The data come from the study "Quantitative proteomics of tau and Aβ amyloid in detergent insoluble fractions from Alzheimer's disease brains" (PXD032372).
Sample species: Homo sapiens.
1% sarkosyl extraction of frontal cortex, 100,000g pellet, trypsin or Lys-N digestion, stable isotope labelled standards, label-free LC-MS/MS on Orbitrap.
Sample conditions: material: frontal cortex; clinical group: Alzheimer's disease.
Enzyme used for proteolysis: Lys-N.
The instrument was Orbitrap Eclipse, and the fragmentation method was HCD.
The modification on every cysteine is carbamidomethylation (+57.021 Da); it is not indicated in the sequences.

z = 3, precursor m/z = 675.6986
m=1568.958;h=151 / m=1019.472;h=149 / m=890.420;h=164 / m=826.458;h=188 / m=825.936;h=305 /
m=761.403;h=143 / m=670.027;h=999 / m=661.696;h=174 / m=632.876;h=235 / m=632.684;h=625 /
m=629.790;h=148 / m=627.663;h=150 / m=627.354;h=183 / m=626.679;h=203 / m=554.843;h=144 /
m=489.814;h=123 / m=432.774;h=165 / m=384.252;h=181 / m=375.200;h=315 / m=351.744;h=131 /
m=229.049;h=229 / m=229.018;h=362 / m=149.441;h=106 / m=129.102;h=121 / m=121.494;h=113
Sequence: KRRALAAPAAEEKEEARE
Estimated confidence: 90%
Also possible: n/a
Chemical formula: C84H145N29O29
Calculated monoisotopic mass: 2024.0763 Da
Mass error: -1.1 ppm
Matched intensity: 42%
Bond coverage: 5 of 17
From protein: Large neutral amino acids transporter small subunit 1 (SLC7A5, Q01650)
Observed mass: 2024.074 Da
Labelled peaks: y3 +ARE 375.200, y7 890.420, y8 +E 1019.472, y11++ +PAA 629.790, b7++ 384.252, b8++ +P 432.774, b15++ 825.936, prec-NH3+++ 670.027